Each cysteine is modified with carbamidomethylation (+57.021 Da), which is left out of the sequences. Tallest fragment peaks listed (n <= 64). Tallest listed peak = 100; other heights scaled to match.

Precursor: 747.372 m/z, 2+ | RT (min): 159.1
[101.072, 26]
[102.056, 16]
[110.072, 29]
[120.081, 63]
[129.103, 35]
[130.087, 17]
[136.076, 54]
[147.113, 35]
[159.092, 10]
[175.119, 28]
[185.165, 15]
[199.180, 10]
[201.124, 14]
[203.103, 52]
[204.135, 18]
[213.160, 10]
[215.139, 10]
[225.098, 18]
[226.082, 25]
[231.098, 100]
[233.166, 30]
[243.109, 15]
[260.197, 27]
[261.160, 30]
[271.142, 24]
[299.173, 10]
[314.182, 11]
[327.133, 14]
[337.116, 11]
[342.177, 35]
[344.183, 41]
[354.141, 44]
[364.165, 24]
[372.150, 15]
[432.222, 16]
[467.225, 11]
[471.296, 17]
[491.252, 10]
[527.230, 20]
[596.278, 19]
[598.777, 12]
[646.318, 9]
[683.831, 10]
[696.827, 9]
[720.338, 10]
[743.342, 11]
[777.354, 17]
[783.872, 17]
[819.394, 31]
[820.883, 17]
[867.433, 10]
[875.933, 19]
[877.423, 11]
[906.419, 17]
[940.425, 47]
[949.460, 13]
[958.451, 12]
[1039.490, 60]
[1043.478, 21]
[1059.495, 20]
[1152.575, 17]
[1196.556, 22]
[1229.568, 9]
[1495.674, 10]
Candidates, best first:
1) GVNAIVYMVDAADR	firm
Mods: none
Theoretical neutral mass: 1492.7344 Da
Bond coverage: 8 of 13
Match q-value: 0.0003
Residues whose order the peaks leave open: G1-N3, V9-D10, A11-D13
Peak labels:
a2: 129.103
immonium Y: 136.076
y1: 175.119
b3: 271.142
internal NAI: 299.173
a4: 314.182
b4: 342.177
y4: 432.222
y6: 646.318
y7: 777.354
y8: 940.425
y9: 1039.490
y10: 1152.575
Probable co-eluting peptide: TELFIAAEGIHTGQFVYCGK, 3+, precursor 747.71. Ions: y1 147.113, y2 204.135, b2 231.098, b3 344.183, y3 364.165, b4 491.252, y4 527.230, y8 958.451, y9 1059.495, y10 1196.556

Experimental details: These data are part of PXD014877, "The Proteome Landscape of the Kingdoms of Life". The sample: organism: Gallus gallus; fraction: high-pH fraction 7. Proteins were proteolysed with trypsin. Instrument used: Q Exactive. Fragmentation used: HCD.